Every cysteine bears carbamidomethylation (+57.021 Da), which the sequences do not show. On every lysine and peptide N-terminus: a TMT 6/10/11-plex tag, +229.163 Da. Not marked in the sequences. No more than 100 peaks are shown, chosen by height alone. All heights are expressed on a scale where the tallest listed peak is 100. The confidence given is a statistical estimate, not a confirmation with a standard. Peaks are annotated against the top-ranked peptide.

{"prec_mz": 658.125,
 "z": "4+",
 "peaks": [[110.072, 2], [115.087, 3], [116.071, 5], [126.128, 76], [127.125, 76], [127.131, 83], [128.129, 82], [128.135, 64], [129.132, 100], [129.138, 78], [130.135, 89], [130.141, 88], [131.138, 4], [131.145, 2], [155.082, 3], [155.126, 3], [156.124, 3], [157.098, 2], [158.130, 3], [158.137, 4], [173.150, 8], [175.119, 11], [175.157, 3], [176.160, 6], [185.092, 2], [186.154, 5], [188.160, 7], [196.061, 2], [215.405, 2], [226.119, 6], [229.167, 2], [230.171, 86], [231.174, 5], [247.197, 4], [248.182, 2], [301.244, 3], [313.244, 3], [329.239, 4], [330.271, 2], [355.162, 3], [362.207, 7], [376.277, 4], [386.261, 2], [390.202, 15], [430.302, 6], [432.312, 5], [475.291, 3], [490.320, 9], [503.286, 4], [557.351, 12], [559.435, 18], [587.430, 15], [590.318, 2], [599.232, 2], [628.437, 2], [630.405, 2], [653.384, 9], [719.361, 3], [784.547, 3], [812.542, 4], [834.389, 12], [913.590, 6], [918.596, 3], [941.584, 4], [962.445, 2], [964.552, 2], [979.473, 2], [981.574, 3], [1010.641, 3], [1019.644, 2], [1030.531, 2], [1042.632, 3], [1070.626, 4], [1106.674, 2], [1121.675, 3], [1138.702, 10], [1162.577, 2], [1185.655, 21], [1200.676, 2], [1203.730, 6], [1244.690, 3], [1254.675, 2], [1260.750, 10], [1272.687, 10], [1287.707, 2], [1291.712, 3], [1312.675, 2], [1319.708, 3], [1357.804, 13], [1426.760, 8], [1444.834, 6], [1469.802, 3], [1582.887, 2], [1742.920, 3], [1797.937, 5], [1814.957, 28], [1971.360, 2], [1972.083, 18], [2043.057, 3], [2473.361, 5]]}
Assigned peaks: 175.119 y1 +R, 918.596 y6, 1019.644 y7 +T, 1106.674 y8 +S, 1203.730 y9 +P, 1260.750 y10 +G, 1357.804 y11 +P, 1444.834 y12 +S, 2043.057 y17, 587.430 b1 +K, 812.542 b3 +PQ, 941.584 b4 +E, 1070.626 b5 +E, 1185.655 b6 +D, 1272.687 b7 +S, 1426.760 b9 +PG, 628.437 y3-NH3, 1254.675 b7-H2O, 559.435 a1, 784.547 a3, 913.590 a4, 1042.632 a5, 1244.690 a7, 355.162 int PQE, 599.232 int PQEED, 230.171 tag ion, 126.128 reporter ion, 127.125 reporter ion, 127.131 reporter ion, 128.129 reporter ion, 128.135 reporter ion, 129.132 reporter ion, 129.138 reporter ion, 130.135 reporter ion, 130.141 reporter ion, 131.138 reporter ion, 131.145 reporter ion, 231.174 tag ion isotope
ID: KPQEEDSPGPSTSSVLKR
P(correct): 99%
Calculated mass: 2628.4691 Da; Matched intensity: 78%; Backbone bonds with an ion: 12 of 17; Protein: Selenoprotein S (SELENOS, Q9BQE4); Neutral mass: 2628.471 Da

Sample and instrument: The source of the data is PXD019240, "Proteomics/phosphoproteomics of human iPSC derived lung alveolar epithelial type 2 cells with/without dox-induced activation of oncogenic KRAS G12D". The sample comes from Homo sapiens. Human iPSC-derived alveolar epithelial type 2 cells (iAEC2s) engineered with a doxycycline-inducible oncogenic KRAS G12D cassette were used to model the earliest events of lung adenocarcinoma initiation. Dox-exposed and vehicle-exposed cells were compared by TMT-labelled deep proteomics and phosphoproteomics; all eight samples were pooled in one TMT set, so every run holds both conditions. Recorded for this sample: strain: iPSC line with NKX2-1 GFP and SFTPC tdTomato reporters; material: iPSC-derived alveolar epithelial type 2 cells; genotype: doxycycline-inducible KRAS G12D in AAVS1; extract: whole proteome; tmt mix: doxycycline vs vehicle. Cleaved with trypsin. Which instrument? Q Exactive HF-X. Fragments with a clear isotope pattern were recalculated as singly charged ions.